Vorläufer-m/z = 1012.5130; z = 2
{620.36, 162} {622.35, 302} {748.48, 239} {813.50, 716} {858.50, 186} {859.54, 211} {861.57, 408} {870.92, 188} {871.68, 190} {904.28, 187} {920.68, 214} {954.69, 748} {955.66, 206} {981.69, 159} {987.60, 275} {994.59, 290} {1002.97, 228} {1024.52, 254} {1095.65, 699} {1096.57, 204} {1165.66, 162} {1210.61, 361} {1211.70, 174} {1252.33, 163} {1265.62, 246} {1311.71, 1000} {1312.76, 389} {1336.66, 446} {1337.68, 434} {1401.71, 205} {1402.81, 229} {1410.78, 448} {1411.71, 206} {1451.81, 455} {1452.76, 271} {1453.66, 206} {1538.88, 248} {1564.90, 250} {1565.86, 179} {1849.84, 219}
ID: ALVDSGAVTDAYIQAMKDR, high, 99%
Intensity explained: 50% | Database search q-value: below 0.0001 | Order not shown by the fragments: A1-L2, G6-A7, A15-D18
Peak assignments:
{620.36, 162}[y5] {622.35, 302}[n/a] {748.48, 239}[y6] {813.50, 716}[y15^2] {858.50, 186}[n/a] {859.54, 211}[n/a] {861.57, 408}[y7] {870.92, 188}[y16^2] {871.68, 190}[n/a] {904.28, 187}[n/a] {920.68, 214}[y17^2] {954.69, 748}[n/a] {955.66, 206}[n/a] {981.69, 159}[n/a] {987.60, 275}[n/a] {994.59, 290}[n/a] {1002.97, 228}[n/a] {1024.52, 254}[y8] {1095.65, 699}[y9] {1096.57, 204}[y9 iso1] {1165.66, 162}[n/a] {1210.61, 361}[y10] {1211.70, 174}[y10 iso1] {1252.33, 163}[n/a] {1265.62, 246}[n/a] {1311.71, 1000}[y11] {1312.76, 389}[y11 iso1] {1336.66, 446}[n/a] {1337.68, 434}[n/a] {1401.71, 205}[n/a] {1402.81, 229}[n/a] {1410.78, 448}[y12] {1411.71, 206}[y12 iso1] {1451.81, 455}[n/a] {1452.76, 271}[n/a] {1453.66, 206}[n/a] {1538.88, 248}[y14] {1564.90, 250}[n/a] {1565.86, 179}[n/a] {1849.84, 219}[b18]

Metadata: The sample comes from Staphylococcus aureus subsp. aureus str. Newman. The peptides come from proteins digested with trypsin. The peptide ions were fragmented by CID. The fragment scans are low resolution (about ±0.5 m/z).